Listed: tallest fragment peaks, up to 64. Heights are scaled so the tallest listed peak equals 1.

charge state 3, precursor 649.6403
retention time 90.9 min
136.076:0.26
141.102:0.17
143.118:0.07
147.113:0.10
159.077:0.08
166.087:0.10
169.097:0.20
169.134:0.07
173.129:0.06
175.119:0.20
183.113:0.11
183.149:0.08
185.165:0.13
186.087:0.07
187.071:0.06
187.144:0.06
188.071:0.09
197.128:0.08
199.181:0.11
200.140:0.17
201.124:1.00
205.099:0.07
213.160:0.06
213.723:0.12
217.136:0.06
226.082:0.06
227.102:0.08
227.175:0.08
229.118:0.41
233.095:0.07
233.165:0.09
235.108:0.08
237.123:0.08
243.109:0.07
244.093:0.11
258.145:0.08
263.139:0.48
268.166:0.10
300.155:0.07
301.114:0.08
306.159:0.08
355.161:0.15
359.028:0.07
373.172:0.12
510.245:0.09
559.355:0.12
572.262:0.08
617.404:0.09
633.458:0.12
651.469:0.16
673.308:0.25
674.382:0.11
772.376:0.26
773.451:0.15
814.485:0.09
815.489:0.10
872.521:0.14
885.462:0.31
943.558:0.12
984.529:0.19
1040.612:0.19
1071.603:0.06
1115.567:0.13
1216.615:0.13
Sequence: DLANEGMTMVIVTHEMR, 99%
Mods: none
Calculated mass: 1945.9060 Da
Peak assignments:
136.076:0.26 = unknown
141.102:0.17 = unknown
143.118:0.07 = unknown
147.113:0.10 = unknown
159.077:0.08 = unknown
166.087:0.10 = unknown
169.097:0.20 = unknown
169.134:0.07 = unknown
173.129:0.06 = unknown
175.119:0.20 = y1
183.113:0.11 = unknown
183.149:0.08 = unknown
185.165:0.13 = unknown
186.087:0.07 = unknown
187.071:0.06 = unknown
187.144:0.06 = unknown
188.071:0.09 = unknown
197.128:0.08 = unknown
199.181:0.11 = unknown
200.140:0.17 = unknown
201.124:1.00 = a2
205.099:0.07 = unknown
213.160:0.06 = unknown
213.723:0.12 = unknown
217.136:0.06 = unknown
226.082:0.06 = unknown
227.102:0.08 = unknown
227.175:0.08 = unknown
229.118:0.41 = b2
233.095:0.07 = unknown
233.165:0.09 = unknown
235.108:0.08 = unknown
237.123:0.08 = unknown
243.109:0.07 = unknown
244.093:0.11 = unknown
258.145:0.08 = unknown
263.139:0.48 = unknown
268.166:0.10 = unknown
300.155:0.07 = b3
301.114:0.08 = internal NEG
306.159:0.08 = y2
355.161:0.15 = unknown
359.028:0.07 = unknown
373.172:0.12 = unknown
510.245:0.09 = unknown
559.355:0.12 = unknown
572.262:0.08 = y4
617.404:0.09 = unknown
633.458:0.12 = unknown
651.469:0.16 = unknown
673.308:0.25 = y5
674.382:0.11 = unknown
772.376:0.26 = y6
773.451:0.15 = unknown
814.485:0.09 = unknown
815.489:0.10 = unknown
872.521:0.14 = unknown
885.462:0.31 = y7
943.558:0.12 = unknown
984.529:0.19 = y8
1040.612:0.19 = unknown
1071.603:0.06 = unknown
1115.567:0.13 = y9
1216.615:0.13 = y10

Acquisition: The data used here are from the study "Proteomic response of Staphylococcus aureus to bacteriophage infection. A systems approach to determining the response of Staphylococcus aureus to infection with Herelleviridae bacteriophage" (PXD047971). The sample was prepared from Staphylococcus aureus. The sample: strain: SA191REV (sequence type 239); material: cells; medium: LB. Enzyme used for proteolysis: trypsin. Measurements were performed with Q Exactive HF as the instrument.